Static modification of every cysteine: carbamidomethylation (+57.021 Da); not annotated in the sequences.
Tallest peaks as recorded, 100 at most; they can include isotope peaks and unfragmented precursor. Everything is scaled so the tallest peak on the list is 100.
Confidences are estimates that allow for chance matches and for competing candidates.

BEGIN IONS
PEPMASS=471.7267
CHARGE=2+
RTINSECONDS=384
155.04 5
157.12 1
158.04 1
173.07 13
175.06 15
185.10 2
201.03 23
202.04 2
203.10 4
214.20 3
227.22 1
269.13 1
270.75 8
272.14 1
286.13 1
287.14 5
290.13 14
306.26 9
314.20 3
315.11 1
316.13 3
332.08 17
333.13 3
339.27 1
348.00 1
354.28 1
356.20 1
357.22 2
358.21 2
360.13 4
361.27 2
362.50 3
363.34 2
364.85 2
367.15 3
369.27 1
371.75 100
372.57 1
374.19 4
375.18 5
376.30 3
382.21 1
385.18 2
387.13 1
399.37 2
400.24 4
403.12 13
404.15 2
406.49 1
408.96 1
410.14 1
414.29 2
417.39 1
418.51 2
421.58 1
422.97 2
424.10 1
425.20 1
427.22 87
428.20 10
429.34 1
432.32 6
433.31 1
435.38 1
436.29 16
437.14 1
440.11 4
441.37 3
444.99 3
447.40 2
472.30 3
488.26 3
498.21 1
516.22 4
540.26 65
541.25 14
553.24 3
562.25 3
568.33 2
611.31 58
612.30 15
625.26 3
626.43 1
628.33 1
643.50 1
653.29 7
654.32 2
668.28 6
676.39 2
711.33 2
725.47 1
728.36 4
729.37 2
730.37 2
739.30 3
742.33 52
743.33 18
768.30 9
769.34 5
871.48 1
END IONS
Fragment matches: 175.06 = y1, 290.13 = y2, 427.22 = y3, 540.26 = y4, 270.75 = y4^2, 611.31 = y5, 306.26 = y5^2, 742.33 = y6, 371.75 = y6^2, 436.29 = y7^2, 201.03 = b2, 332.08 = b3, 403.12 = b4, 516.22 = b5, 653.29 = b6, 768.30 = b7, 314.20 = b3-H2O, 385.18 = b4-H2O, 173.07 = a2, 375.18 = a4, 488.26 = a5, 625.26 = a6, 404.15 = b4 iso1, 428.20 = y3 iso1, 541.25 = y4 iso1, 612.30 = y5 iso1, 654.32 = b6 iso1, 743.33 = y6 iso1, 769.34 = b7 iso1
Assignment: AEMALHDR, confident
PTMs: none | Elemental formula: C38H63N13O13S | Monoisotopic mass: 941.4389 Da | Precursor error: -0.1 ppm | Explained intensity: 79% | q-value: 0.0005 | Precursor neutral mass: 941.439 Da

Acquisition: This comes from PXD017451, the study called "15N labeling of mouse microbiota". Conditions of this sample: organism: Mus musculus gut microbiota; material: stool; treatment: 15N-labelled diet; mixture: labelled sample plus unlabelled day 0 reference. Proteolytic enzyme: trypsin. The spectra come from LTQ Orbitrap Elite, and fragmentation was by CID. Low-resolution MS/MS; allow 0.5 m/z on fragment masses.